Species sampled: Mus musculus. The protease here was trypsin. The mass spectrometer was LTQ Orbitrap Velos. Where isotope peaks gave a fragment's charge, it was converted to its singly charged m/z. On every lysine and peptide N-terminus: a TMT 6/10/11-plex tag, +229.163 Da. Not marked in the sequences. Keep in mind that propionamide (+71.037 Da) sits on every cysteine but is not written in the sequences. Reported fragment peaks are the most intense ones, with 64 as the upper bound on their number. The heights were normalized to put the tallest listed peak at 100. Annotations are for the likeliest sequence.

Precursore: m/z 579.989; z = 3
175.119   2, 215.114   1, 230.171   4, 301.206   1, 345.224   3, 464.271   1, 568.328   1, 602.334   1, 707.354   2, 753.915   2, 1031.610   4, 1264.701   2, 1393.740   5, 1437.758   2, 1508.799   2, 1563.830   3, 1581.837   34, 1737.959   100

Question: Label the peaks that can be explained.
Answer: y1+ = 175.119; y3+ = 345.224; y7+ = 1031.610; y9++ = 602.334; y11+ = 1437.758; b1+ = 301.206; b2+ = 464.271; b5+ = 707.354; b7++ = 568.328; b8+ = 1264.701; b9+ = 1393.740; b10++ = 753.915; b11+ = 1563.830; y2-NH3+ = 215.114; parent+ = 1737.959; tag ion = 230.171

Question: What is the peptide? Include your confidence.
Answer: AYAGDKAEEIGR
ID confidence: very strong, 99%

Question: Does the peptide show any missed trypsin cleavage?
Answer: 1, namely after K6.

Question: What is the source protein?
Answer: Spectrin beta chain (Sptbn2, Q68FG2), residues 1869 to 1880.

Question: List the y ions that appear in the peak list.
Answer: y1, y3, y7, y9 and y11.

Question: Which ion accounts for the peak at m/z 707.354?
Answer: m/z 707.354: b5+, the first 5 residues (AYAGD), charge 1+.